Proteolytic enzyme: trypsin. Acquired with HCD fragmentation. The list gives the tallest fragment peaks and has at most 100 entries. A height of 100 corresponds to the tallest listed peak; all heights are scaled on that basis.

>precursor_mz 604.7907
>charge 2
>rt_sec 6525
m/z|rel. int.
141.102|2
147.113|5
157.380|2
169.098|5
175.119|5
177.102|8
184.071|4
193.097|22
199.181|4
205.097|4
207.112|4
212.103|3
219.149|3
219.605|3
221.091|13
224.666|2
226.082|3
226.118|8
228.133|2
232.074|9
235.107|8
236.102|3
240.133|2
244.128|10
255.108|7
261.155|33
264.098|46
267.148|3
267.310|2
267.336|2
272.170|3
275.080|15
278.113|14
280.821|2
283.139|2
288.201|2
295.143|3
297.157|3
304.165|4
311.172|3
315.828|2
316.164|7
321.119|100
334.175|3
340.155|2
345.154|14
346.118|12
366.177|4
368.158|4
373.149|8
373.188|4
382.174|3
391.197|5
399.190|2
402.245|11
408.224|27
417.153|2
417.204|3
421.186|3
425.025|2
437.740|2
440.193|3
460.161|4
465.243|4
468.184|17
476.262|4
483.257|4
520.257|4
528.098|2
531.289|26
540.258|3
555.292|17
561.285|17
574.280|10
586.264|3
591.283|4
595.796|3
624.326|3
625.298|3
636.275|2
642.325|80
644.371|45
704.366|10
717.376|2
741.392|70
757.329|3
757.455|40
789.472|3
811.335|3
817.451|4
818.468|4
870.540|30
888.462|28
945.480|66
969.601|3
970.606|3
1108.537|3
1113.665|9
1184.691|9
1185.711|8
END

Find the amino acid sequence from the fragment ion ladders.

The precursor at m/z 604.7907 with charge 2+ has a neutral mass of 1207.567 Da.

y ions in order from the C-terminus, measured from water plus a proton (19.018):
y1 147.113: +128.095 = K
y2 261.155: +114.042 = N
y3 408.224: +147.069 = F
y4 555.292: +147.068 = F
y5 642.325: +87.033 = S
y6 741.392: +99.067 = V
y7 888.462: +147.070 = F
y8 945.480: +57.018 = G
y9 1108.537: +163.057 = Y
Step from the last y ion to MH+: 100.04 = G with the terminal +43.01

With a proton (1.007) as the starting point, the b ladder from the N-terminus reads:
b ion 264.098: +263.091 = an unresolved gap
b ion 321.119: +57.021 = G
b ion 468.184: +147.065 = F

Match: (+43.01)-GYGFVSFFNK, calculated mass 1207.566 Da.

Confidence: confident
Assignments: y1 at 147.113 | GF-CO internal at 177.102 | YG-CO internal at 193.097 | GF internal at 205.097 | SF-CO internal at 207.112 | YG internal at 221.091 | SF internal at 235.107 | a2 at 236.102 | y2-NH3 at 244.128 | y2 at 261.155 | b2 at 264.098 | FF-CO internal at 267.148 | FF internal at 295.143 | GFV internal at 304.165 | FVS-H2O internal at 316.164 | b3 at 321.119 | FVS internal at 334.175 | YGF internal at 368.158 | SFF internal at 382.174 | y3-NH3 at 391.197 | y3 at 408.224 | a4 at 440.193 | b4 at 468.184 | y4 at 555.292 | y5-NH3 at 625.298 | b6-H2O at 636.275 | y5 at 642.325 | y6 at 741.392 | y7 at 888.462 | y8 at 945.480 | y9 at 1108.537